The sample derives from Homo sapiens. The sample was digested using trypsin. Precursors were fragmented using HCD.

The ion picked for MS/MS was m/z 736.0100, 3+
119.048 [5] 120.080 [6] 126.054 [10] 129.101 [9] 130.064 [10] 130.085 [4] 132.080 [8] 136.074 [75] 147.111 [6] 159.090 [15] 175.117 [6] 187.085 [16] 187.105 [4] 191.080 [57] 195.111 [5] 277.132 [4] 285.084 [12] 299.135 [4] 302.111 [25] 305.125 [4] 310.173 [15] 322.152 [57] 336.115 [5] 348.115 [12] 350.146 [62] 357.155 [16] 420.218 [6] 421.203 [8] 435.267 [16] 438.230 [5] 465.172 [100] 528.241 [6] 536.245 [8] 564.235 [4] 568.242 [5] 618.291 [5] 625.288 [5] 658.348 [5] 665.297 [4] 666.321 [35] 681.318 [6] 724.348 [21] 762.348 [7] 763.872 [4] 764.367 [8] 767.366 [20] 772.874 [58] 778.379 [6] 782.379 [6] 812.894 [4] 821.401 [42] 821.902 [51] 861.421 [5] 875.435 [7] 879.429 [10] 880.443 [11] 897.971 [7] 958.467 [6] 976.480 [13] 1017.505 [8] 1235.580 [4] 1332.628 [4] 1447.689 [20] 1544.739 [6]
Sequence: YWDVPPPGFEHITPMQYK isolated at M+1 (90%)
Chemical formula: C106H145N23O27S | Calculated monoisotopic mass: 2204.0401 Da | Matched intensity: 74% | Species: Homo sapiens | Neutral mass: 2205.008 Da (M+1 peak) | Order not fixed by the main ion series: Y1-W2, P7-E10, P14-M15
Ion assignments: 120.080 is F immonium, 129.101 is y1-H2O, 130.085 is y1-NH3, 136.074 is Y immonium, 147.111 is y1, 159.090 is W immonium, 195.111 is int. PP, 302.111 is int. WD, 310.173 is y2, 322.152 is a2, 350.146 is b2, 357.155 is int. PMQ, 420.218 is y3-H2O, 421.203 is y3-NH3, 438.230 is y3, 465.172 is b3, 528.241 is int. PPGFE, 536.245 is a4, 564.235 is b4, 568.242 is int. PGFEH, 625.288 is int. PPPGFE, 665.297 is int. PPGFEH, 666.321 is y5, 724.348 is y12(2+), 763.872 is y13-H2O(2+), 764.367 is y13-NH3(2+), 767.366 is y6, 772.874 is y13(2+), 812.894 is y14-NH3(2+), 821.401 is y14(2+), 821.902 is y14(2+)+i, 880.443 is y7, 1017.505 is y8, 1332.628 is y11-H2O, 1447.689 is y12, 1544.739 is y13